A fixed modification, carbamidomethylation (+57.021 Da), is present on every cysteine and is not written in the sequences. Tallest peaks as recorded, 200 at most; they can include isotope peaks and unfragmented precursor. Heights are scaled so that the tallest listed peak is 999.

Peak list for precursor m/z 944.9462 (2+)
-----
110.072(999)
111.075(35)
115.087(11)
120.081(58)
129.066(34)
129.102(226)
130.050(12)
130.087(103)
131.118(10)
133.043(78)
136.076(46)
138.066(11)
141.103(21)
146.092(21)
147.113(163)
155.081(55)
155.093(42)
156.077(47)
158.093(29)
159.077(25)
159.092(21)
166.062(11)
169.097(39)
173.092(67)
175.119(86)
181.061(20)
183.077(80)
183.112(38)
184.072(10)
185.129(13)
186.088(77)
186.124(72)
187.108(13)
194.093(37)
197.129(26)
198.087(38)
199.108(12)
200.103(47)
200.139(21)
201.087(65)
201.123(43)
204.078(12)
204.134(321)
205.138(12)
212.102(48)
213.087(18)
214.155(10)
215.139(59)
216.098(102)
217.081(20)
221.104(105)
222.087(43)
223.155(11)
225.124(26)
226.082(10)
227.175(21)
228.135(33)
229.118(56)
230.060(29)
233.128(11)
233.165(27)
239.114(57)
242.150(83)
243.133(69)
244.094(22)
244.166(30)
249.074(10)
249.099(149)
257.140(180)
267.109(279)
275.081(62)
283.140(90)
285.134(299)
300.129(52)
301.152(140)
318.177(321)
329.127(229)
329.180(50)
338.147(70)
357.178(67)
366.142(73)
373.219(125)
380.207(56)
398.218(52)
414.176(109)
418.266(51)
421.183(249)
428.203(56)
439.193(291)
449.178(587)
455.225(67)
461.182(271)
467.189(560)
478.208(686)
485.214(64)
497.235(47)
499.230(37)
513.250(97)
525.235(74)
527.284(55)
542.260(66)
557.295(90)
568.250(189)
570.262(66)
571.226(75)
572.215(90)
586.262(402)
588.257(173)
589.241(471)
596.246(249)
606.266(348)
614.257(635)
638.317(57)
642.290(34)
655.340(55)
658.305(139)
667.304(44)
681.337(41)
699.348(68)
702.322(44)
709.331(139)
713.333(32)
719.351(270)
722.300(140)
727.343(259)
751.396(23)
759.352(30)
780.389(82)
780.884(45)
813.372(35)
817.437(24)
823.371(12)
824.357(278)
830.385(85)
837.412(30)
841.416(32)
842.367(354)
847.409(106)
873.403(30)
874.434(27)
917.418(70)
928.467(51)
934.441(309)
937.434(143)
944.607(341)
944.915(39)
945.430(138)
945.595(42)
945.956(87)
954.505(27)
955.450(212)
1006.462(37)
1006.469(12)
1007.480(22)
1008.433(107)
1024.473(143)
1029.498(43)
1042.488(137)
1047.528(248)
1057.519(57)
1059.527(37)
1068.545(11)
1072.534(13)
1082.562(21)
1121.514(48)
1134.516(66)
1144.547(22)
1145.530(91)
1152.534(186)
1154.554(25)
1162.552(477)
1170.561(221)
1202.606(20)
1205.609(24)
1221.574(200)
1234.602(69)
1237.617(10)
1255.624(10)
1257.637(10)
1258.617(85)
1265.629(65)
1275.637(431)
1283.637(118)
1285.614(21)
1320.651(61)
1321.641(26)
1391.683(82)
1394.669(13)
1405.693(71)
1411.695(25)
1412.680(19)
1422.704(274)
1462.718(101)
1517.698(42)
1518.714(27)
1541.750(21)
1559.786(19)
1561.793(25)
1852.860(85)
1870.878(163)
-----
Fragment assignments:
- y(1) +K, 147.113
- y(2) +G, 204.134
- y(3) +N, 318.177
- y(4) +C, 478.208
- y(5) +Q, 606.266
- y(6) +I, 719.351
- y(7) +Q, 847.409
- y(8) +S, 934.441
- y(9) +L, 1047.528
- y(10) +D, 1162.552
- y(11) +I, 1275.637
- y(11)^2, 638.317
- y(12) +F, 1422.704
- y(13)^2 +H, 780.389
- b(2) +EA, 201.087
- b(4) +EH, 467.189
- b(5) +F, 614.257
- b(6) +I, 727.343
- b(7) +D, 842.367
- b(8) +L, 955.450
- b(9) +S, 1042.488
- b(11) +QI, 1283.637
- b(12) +Q, 1411.695
- y(1)-H2O, 129.102
- y(1)-NH3, 130.087
- y(2)-H2O, 186.124
- y(2)-NH3, 187.108
- y(3)-NH3, 301.152
- y(4)-NH3, 461.182
- y(5)-NH3, 589.241
- y(6)-NH3, 702.322
- y(7)-NH3, 830.385
- y(8)-NH3, 917.418
- y(10)-H2O, 1144.547
- y(10)-NH3, 1145.530
- y(11)-H2O, 1257.637
- y(11)-NH3, 1258.617
- y(13)-H2O, 1541.750
- b(2)-H2O, 183.077
- b(4)-H2O, 449.178
- b(5)-H2O, 596.246
- b(6)-H2O, 709.331
- b(7)-H2O, 824.357
- b(8)-H2O, 937.434
- b(9)-H2O, 1024.473
- b(10)-H2O, 1152.534
- b(12)-NH3, 1394.669
- a(2), 173.092
- a(4), 439.193
- a(5), 586.262
- a(6), 699.348
- a(11), 1255.624
- internal LS-H2O, 183.112
- internal SQ-H2O, 198.087
- internal LS, 201.123
- internal QI-CO, 214.155
- internal SQ, 216.098
- internal ID, 229.118
- internal EH-CO, 239.114
- internal QI, 242.150
- internal EH-H2O, 249.099
- internal HF-CO, 257.140
- internal EH, 267.109
- internal CN, 275.081
- internal HF, 285.134
- internal LSQ, 329.180
- internal AEH, 338.147
- internal HFI, 398.218
- internal EHF, 414.176
- internal AEHF, 485.214
- imm H, 110.072
- imm F, 120.081
- imm C(cam), 133.043
- imm H isotope, 111.075
- y(2) isotope, 205.138
- y(13)^2 isotope, 780.884
What it could be:
1) EAEHFIDLSQIQCNGK (0.99)
Theoretical neutral mass: 1887.8785 Da | Error: -0.4 ppm | Bonds covered: 14 of 15 | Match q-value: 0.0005 | Source protein: protein O-GlcNAc transferase (LOC118276516, A0A2H1VIU1) | Location: 632-647

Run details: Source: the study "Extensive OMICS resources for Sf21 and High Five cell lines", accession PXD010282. Species listed for the study: Spodoptera frugiperda and Trichoplusia ni. Cleaved with trypsin. The peak lists were processed by MaxQuant, which moves fragments of known charge to their 1+ m/z.